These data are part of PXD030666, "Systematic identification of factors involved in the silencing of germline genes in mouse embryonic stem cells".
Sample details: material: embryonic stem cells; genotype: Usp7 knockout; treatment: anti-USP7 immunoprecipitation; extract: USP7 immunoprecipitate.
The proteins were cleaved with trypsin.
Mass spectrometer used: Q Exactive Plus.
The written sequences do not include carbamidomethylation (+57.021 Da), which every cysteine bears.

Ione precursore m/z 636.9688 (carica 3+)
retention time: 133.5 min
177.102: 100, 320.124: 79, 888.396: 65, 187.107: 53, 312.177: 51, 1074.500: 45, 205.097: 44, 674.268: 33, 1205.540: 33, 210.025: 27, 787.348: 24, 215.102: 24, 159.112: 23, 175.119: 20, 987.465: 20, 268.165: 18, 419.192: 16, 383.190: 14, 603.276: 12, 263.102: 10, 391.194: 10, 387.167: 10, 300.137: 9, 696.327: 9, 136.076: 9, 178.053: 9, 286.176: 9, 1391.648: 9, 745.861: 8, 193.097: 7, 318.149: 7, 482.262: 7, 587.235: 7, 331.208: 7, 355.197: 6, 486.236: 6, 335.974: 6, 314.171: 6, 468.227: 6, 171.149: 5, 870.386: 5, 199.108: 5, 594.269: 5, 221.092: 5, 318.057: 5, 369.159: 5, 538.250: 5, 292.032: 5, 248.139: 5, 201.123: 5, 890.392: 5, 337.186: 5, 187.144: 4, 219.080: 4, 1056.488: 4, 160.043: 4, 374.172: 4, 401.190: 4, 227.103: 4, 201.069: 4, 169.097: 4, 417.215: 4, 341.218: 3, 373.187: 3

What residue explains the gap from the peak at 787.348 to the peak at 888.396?
Spacing 101.048 -> threonine (T), residue mass 101.048.

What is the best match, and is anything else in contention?
* GFDVVSVMSVTLSCDHR (0.99)

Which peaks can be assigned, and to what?
- 175.119: y1
- 312.177: y2
- 587.235: y4
- 674.268: y5
- 787.348: y6
- 888.396: y7
- 987.465: y8
- 1074.500: y9
- 1205.540: y10
- 603.276: y10++
- 1391.648: y12
- 696.327: y12++
- 745.861: y13++
- 205.097: b2
- 320.124: b3
- 419.192: b4
- 870.386: y7-H2O
- 1056.488: y9-H2O
- 594.269: y10-H2O++
- 177.102: a2
- 159.112: internal VS-CO
- 169.097: internal VS-H2O
- 187.107: internal VS
- 201.069: internal MS-H2O
- 201.123: internal VT
- 215.102: internal DV
- 219.080: internal MS
- 263.102: internal FD
- 268.165: internal VVS-H2O
- 286.176: internal VVS
- 300.137: internal SVM-H2O
- 314.171: internal DVV
- 318.149: internal SVM
- 417.215: internal VSVM

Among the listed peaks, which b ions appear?
b2, b3 and b4.

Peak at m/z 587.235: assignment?
The ion at m/z 587.235 is y4, corresponding to the last 4 residues (CDHR), charge 1+.

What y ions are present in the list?
y1, y2, y4, y5, y6, y7, y8, y9, y10, y12 and y13.

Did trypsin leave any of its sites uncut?
No.